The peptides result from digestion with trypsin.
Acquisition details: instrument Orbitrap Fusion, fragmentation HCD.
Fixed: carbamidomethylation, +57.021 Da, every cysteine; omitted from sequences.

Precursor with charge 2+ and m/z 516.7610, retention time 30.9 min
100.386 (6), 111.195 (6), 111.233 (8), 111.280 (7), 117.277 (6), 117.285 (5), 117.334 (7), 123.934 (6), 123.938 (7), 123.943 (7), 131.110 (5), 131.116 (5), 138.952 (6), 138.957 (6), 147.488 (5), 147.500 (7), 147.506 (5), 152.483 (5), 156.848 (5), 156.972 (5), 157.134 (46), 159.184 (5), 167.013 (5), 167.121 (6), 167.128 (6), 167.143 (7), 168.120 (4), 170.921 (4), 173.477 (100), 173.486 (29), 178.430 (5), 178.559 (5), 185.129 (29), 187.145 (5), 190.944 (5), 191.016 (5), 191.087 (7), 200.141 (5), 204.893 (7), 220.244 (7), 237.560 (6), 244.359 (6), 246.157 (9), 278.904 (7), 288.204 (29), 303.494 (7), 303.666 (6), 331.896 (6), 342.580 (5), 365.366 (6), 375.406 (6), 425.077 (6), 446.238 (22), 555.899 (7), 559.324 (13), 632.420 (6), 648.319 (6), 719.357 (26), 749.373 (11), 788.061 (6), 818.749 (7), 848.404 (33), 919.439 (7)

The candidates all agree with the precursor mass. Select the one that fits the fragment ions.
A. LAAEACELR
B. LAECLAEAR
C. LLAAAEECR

LAECLAEAR, labeled B. How many b and y ions does each candidate match? 5 for A, 7 for B and 1 for C.

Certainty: very high, 99%
Fragment annotation:
246.16 y2
446.24 y4
559.32 y5
719.36 y6
848.40 y7
919.44 y8
185.13 b2
167.12 b2-H2O
157.13 a2